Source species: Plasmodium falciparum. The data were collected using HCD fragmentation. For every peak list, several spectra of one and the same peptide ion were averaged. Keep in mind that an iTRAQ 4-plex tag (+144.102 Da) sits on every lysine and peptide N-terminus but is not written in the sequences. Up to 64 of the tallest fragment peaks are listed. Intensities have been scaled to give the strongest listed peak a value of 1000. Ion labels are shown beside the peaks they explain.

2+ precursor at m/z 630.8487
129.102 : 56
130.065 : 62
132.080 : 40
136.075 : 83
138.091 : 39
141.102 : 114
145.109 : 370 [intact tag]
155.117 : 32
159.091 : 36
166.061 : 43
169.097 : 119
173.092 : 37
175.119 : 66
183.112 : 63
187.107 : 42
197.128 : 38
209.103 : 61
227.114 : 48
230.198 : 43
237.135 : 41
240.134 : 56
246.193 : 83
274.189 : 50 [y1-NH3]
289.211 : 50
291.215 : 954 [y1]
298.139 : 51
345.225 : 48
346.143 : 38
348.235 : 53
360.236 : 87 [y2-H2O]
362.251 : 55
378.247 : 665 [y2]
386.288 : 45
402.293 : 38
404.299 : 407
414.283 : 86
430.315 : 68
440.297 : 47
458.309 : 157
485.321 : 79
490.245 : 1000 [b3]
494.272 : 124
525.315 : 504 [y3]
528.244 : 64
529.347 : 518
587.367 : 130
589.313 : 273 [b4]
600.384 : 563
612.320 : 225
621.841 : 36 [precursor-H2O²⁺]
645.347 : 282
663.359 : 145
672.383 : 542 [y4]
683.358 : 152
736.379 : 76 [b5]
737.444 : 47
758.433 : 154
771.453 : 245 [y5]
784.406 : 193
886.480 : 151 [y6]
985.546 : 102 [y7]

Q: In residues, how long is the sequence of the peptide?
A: 8 amino acid residues.

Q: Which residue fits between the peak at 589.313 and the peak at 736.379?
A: Taking the difference yields 147.066, in agreement with phenylalanine (F), residue mass 147.068.

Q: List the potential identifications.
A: MVDVFFSK (0.99)

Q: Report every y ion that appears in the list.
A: y1, y2, y3, y4, y5, y6 and y7.

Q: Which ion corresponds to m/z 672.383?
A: For m/z 672.383, the assignment is y4: the last 4 residues (FFSK), charge 1+.